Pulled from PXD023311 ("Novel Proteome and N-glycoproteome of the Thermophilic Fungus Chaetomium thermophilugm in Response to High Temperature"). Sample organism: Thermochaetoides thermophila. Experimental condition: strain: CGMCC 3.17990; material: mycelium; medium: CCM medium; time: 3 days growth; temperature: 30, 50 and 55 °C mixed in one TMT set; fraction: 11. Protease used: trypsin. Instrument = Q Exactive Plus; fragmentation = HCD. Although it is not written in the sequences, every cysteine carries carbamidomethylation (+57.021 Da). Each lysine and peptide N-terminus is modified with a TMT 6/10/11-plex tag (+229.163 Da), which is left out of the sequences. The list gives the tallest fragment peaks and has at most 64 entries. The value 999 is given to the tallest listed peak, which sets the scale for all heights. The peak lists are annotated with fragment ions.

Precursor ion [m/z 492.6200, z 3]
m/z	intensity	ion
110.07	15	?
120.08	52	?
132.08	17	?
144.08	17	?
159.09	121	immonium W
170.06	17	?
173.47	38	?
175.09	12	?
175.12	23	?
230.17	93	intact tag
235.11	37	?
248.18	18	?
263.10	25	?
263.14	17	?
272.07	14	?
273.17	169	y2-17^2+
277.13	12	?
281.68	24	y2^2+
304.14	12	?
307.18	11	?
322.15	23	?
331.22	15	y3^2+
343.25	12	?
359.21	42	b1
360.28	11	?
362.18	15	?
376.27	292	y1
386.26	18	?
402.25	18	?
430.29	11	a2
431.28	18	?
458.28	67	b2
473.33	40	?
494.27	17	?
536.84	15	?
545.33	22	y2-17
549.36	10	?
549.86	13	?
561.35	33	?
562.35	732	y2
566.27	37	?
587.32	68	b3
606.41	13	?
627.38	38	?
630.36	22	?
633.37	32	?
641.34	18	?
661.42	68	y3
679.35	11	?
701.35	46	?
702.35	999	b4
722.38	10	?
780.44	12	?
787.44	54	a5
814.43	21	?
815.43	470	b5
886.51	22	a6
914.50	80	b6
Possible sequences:
#1 EVEDLVWK, very high, 99%
Modified residues: only the fixed ones
Chemical formula: C63[13C]8H112N12[15N]2O19
Monoisotopic mass: 1474.8437 Da
Explained intensity: 80%
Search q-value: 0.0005
From protein: Protein kinase domain-containing protein (CTHT_0036940, G0S7N3)
Organism: Chaetomium thermophilum
Precursor neutral mass: 1474.838 Da
Stretches of unproven order: none